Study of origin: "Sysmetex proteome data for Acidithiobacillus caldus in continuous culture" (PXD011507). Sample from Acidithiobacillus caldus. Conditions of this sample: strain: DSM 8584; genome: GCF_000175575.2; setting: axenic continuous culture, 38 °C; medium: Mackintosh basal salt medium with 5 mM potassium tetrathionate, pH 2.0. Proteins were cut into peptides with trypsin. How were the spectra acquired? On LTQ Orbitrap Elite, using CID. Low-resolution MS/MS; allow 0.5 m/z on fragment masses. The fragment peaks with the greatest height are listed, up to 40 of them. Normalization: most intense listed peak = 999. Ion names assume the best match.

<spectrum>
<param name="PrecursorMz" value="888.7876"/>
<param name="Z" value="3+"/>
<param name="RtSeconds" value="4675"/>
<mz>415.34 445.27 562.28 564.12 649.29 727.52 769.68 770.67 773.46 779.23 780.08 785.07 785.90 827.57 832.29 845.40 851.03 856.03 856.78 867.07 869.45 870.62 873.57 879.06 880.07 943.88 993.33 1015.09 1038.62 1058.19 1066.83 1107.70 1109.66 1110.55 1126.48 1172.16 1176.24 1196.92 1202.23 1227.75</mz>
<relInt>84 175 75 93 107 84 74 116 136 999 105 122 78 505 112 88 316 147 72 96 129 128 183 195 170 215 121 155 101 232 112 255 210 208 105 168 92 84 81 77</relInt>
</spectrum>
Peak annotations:
445.27 b4 or y9^2+
832.29 y8
851.03 y24^3+
943.88 y18^2+
993.33 y19^2+
1066.83 b20^2+ or y20^2+
1202.23 b23^2+
1227.75 y23^2+
Peptide: IPSFSFVTSEPYIGHLGIQ(+0.98)GVGDSR
Assignment confidence: fair
Observed mass: 2663.341 Da